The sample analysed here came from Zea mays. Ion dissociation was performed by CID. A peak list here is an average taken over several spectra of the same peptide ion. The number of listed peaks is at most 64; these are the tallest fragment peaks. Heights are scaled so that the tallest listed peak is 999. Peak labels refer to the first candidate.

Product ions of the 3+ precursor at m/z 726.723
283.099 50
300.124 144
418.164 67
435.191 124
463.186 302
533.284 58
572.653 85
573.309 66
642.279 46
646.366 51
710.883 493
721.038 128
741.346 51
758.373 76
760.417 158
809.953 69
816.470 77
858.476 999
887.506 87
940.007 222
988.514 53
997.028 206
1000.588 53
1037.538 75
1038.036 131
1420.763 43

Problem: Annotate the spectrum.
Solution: y5 533.28, y6 646.37, y8 816.47, y9 887.51, y10 1000.59, y14 1420.76, y14++ 710.88, y15++ 760.42, y16++ 809.95, y17++ 858.48, y18++ 940.01, y19++ 997.03, b3 300.12, b4 463.19, b7 758.37, y19-NH3++ 988.51, b3-NH3 283.10, b6-NH3 642.28, b7-NH3 741.35, a4 435.19, parent-NH3+++ 721.04

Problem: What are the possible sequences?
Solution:
* NANYPVVPGHEIAGLITEVGK (99%)

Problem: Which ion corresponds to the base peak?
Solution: Peak at m/z 858.476, assigned y17++: the last 17 residues (PVVPGHEIAGLITEVGK), charge 2+.